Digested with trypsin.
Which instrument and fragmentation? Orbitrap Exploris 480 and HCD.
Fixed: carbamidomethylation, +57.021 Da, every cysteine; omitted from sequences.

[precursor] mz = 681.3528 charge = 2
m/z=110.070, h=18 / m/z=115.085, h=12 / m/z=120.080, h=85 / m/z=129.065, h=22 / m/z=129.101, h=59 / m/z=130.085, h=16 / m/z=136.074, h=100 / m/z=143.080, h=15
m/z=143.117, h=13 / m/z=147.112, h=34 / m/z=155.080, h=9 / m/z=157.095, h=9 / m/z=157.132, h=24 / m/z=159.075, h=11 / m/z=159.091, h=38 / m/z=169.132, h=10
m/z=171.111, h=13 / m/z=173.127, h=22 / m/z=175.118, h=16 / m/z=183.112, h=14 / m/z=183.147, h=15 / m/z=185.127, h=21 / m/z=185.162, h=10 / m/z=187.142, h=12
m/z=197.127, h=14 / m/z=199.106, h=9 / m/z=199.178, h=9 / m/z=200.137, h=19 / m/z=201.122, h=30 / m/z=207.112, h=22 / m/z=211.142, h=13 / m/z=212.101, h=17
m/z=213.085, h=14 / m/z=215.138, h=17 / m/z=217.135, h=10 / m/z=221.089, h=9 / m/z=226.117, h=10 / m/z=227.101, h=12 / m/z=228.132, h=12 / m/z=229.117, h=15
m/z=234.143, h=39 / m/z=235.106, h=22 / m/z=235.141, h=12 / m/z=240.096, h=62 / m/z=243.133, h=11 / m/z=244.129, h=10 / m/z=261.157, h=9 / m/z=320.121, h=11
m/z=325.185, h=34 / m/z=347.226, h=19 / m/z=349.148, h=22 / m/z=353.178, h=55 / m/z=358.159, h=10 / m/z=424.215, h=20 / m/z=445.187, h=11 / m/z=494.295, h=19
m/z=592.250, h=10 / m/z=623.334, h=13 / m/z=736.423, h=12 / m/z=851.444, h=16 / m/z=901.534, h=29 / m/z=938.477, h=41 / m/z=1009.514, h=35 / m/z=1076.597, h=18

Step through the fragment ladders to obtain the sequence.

Precursor neutral mass is 1360.691 Da (m/z 681.3528, charge state 2+).

y series from the C-terminal end, starting value H2O + H+ (19.018):
y1 147.112: +128.094 = K
y2 234.143: +87.031 = S
y3 347.226: +113.083 = L/I
y4 494.295: +147.069 = F
y5 623.334: +129.039 = E
y6 736.423: +113.089 = L/I
y7 851.444: +115.021 = D
y8 938.477: +87.033 = S
y9 1009.514: +71.037 = A
Interval from the last y ion to the full peptide (MH+): 352.18 = unidentified residues

Take a proton (1.007) as the start and read the b series from the N-terminus:
b ion 240.096: +239.089 = unidentified residues
b ion 353.178: +113.082 = L/I
b ion 424.215: +71.037 = A

These steps get as far as [gap 239.089]LASDLEFLSK, leaving the gaps open. L = Leu or Ile.

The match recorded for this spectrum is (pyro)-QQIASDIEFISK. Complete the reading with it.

Gap 239.089 -> (pyro)-QQ (239.091)
Its calculated mass is 1360.687 Da, and the precursor gives 1360.691.

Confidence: near certain
Marked peaks:
  147.112 y1
  234.143 y2
  347.226 y3
  494.295 y4
  623.334 y5
  736.423 y6
  851.444 y7
  938.477 y8
  1009.514 y9
  240.096 b2
  353.178 b3
  424.215 b4
  129.101 y1-H2O
  130.085 y1-NH3
  212.101 a2
  325.185 a3
  358.159 internal-DIE
  445.187 internal-SDIE
  120.080 F immonium